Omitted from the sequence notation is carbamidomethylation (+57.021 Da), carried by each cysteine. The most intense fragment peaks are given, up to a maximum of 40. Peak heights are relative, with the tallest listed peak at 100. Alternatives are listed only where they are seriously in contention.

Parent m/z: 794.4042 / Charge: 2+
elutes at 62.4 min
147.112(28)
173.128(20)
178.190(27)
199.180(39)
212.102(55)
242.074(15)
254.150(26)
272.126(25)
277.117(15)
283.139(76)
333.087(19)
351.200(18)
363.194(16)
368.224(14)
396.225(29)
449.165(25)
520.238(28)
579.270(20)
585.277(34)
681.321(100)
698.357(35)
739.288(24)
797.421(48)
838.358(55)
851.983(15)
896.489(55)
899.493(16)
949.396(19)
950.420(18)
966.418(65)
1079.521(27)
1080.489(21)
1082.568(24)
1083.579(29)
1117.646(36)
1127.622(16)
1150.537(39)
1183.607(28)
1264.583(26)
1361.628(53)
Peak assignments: y1 = 147.112; y6 = 739.288; y7 = 838.358; y8 = 966.418; y10 = 1150.537; y11 = 1264.583; y12 = 1361.628; y12^2 = 681.321; y8-17 = 949.396; a2 = 199.180; int. PNA = 283.139; int. IPNA = 396.225
ID: LIPNAIQVCTDSEK [0.99]
PTMs: only the fixed ones
Molecular formula: C67H114N18O24S
Species: Homo sapiens
Observed mass: 1586.794 Da
Probably co-isolated: DCGATWVVLGHSER (2+), giving b3 = 333.087; y6 = 698.357; y7 = 797.421; y8 = 896.489; y9 = 1082.568

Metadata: Source organism: Homo sapiens. Sample conditions: material: retinal pigment epithelium, organelle-enriched fraction; clinical group: early AMD (Minnesota Grading System stage 2). The peptides come from proteins digested with trypsin. For these measurements the instrument was Orbitrap Fusion Lumos.